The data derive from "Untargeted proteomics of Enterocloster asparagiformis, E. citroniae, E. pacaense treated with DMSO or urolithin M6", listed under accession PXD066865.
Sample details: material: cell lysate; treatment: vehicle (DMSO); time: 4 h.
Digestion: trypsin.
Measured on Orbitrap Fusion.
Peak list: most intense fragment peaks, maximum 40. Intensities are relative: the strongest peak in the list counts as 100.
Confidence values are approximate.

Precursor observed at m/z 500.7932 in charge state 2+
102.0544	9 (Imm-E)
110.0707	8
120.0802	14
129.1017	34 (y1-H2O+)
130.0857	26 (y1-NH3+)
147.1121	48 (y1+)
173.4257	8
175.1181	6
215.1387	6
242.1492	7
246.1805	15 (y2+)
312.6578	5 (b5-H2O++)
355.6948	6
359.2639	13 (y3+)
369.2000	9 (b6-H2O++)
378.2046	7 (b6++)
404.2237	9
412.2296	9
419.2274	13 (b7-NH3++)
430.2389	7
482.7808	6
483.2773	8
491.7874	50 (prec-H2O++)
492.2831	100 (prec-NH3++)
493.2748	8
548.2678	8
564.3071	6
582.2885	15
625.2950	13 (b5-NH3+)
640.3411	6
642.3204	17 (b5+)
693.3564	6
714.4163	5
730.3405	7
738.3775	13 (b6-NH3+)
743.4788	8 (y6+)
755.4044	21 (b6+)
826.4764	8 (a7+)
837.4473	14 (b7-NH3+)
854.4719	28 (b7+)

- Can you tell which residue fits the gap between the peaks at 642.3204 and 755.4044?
  That is a gap of 113.0840, so it matches leucine or isoleucine (L/I) (residue mass 113.0841).

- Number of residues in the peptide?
  The peptide has 8 residues.

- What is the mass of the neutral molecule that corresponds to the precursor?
  999.572 Da, obtained as 2 × (m/z − 1.00728).

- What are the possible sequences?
  QEIRDIVK
How sure: confident